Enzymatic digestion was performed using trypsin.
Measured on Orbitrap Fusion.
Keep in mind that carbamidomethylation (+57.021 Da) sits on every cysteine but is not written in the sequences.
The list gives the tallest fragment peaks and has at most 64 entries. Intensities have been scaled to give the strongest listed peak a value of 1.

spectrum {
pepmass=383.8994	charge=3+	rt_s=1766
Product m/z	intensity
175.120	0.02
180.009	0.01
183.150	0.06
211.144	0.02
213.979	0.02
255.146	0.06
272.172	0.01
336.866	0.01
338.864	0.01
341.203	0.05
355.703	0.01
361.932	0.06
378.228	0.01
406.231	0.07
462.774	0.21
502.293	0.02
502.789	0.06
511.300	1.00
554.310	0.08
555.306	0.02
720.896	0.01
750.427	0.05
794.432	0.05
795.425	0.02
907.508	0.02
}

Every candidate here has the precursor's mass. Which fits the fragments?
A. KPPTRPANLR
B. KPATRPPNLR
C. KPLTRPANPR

KPLTRPANPR (C).

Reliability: 99%
Explained peaks: 175.12 is y1+, 183.15 is internal-PL-CO, 211.14 is internal-PL, 255.15 is y2-NH3+, 272.17 is y2+, 341.20 is y9+++, 355.70 is y6++, 378.23 is p-NH3+++, 406.23 is y7++, 462.77 is y8++, 502.29 is y9-H2O++, 502.79 is y9-NH3++, 511.30 is y9++, 554.31 is y5+, 794.43 is y7-NH3+, 907.51 is y8-NH3+